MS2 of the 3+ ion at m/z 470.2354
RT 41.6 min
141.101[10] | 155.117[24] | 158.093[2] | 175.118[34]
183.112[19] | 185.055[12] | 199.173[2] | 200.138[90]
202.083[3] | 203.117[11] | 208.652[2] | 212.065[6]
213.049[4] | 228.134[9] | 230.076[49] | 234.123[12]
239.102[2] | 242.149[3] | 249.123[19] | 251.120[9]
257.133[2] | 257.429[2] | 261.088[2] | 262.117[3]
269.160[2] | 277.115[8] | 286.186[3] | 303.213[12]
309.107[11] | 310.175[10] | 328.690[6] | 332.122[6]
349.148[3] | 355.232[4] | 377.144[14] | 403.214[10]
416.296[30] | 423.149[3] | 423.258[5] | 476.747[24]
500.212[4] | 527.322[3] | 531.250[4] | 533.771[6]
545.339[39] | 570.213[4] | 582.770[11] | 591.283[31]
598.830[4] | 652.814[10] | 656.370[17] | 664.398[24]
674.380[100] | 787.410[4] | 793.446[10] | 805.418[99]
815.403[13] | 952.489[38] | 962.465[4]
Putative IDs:
1. NIDNFMEELKR (99%)
PTMs: none
Precursor mass error: +1.9 ppm
Bond coverage: 9 of 10
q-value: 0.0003
Order not shown by the fragments: N1-I2
Annotation: 175.118 y1+ +R | 303.213 y2+ +K | 416.296 y3+ +L | 208.652 y3++ | 545.339 y4+ +E | 674.380 y5+ +E | 805.418 y6+ +M | 403.214 y6++ | 952.489 y7+ +F | 476.747 y7++ | 533.771 y8++ +N | 591.283 y9++ +D | 228.134 b2+ +NI | 158.093 y1-NH3+ | 286.186 y2-NH3+ | 656.370 y5-H2O+ | 328.690 y5-H2O++ | 787.410 y6-H2O+ | 582.770 y9-NH3++ | 200.138 a2+ | 202.083 internal-DN-CO | 230.076 internal-DN | 234.123 internal-NF-CO | 261.088 internal-ME | 262.117 internal-NF | 377.144 internal-DNF

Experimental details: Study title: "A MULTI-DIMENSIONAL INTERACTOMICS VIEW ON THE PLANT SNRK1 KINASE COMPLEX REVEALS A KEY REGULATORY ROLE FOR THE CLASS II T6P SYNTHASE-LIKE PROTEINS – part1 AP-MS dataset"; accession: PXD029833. Organism(s): Arabidopsis thaliana. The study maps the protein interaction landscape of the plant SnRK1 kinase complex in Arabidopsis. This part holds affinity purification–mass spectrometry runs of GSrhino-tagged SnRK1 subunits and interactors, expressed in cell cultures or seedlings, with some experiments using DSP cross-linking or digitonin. The protein sample was treated with trypsin for digestion.